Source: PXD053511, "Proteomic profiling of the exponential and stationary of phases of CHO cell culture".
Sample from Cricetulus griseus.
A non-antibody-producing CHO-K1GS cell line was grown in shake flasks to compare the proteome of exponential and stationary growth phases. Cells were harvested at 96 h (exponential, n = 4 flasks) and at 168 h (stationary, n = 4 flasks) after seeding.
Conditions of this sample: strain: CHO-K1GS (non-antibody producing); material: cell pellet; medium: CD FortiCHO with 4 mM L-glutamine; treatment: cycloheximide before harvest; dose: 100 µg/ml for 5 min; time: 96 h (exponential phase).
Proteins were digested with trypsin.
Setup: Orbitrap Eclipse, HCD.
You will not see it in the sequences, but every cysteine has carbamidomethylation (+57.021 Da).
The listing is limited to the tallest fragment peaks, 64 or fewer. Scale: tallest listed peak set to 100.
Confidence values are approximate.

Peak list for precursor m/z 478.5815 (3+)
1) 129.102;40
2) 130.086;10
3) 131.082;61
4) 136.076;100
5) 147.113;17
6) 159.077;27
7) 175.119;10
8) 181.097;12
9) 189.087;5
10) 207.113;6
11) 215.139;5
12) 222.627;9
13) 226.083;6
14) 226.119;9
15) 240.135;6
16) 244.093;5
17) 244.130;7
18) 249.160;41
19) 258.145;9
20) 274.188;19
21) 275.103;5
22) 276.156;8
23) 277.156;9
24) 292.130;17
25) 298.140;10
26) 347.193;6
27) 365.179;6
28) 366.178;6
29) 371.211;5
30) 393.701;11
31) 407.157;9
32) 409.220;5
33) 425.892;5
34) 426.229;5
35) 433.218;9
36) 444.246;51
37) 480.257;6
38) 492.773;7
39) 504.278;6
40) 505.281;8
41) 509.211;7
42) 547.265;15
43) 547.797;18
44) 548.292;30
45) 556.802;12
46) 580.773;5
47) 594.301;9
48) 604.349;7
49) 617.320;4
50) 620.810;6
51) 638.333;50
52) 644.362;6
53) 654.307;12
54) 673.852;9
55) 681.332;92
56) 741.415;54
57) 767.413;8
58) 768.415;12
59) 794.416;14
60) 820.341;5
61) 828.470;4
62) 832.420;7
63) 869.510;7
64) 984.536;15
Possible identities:
1) SAYQDKPSLPAEK (very high)
Modified residues: none
Error: +2.0 ppm
Share of listed intensity explained: 60%
Precursor neutral mass: 1432.723 Da
Residues whose order the peaks leave open: S8-L9
Assigned peaks:
1) 129.102;40 y1-H2O
2) 130.086;10 y1-NH3
3) 131.082;61 a2
4) 136.076;100 immonium Y
5) 147.113;17 y1
6) 159.077;27 b2
7) 175.119;10 ?
8) 181.097;12 ?
9) 189.087;5 ?
10) 207.113;6 ?
11) 215.139;5 ?
12) 222.627;9 y4^2+
13) 226.083;6 ?
14) 226.119;9 ?
15) 240.135;6 ?
16) 244.093;5 int(QD)
17) 244.130;7 int(DK)
18) 249.160;41 ?
19) 258.145;9 y2-H2O
20) 274.188;19 ?
21) 275.103;5 ?
22) 276.156;8 y2
23) 277.156;9 ?
24) 292.130;17 int(YQ)
25) 298.140;10 int(PAE)
26) 347.193;6 y3
27) 365.179;6 ?
28) 366.178;6 ?
29) 371.211;5 y7^2+
30) 393.701;11 ?
31) 407.157;9 int(YQD)
32) 409.220;5 ?
33) 425.892;5 y11^3+
34) 426.229;5 y11^3+ iso1
35) 433.218;9 ?
36) 444.246;51 y4
37) 480.257;6 ?
38) 492.773;7 y9^2+
39) 504.278;6 ?
40) 505.281;8 ?
41) 509.211;7 ?
42) 547.265;15 ?
43) 547.797;18 y10-H2O^2+
44) 548.292;30 y10-NH3^2+
45) 556.802;12 y10^2+
46) 580.773;5 ?
47) 594.301;9 ?
48) 604.349;7 ?
49) 617.320;4 ?
50) 620.810;6 ?
51) 638.333;50 y11^2+
52) 644.362;6 y6
53) 654.307;12 ?
54) 673.852;9 y12^2+
55) 681.332;92 ?
56) 741.415;54 y7
57) 767.413;8 ?
58) 768.415;12 ?
59) 794.416;14 ?
60) 820.341;5 ?
61) 828.470;4 ?
62) 832.420;7 ?
63) 869.510;7 y8
64) 984.536;15 y9
Likely interfering peptide: YLSNAYAR/2 at m/z 479.24, with y1 175.119, b2 277.156, y3 409.220, y4 480.257, y5 594.301, y6 681.332, y7 794.416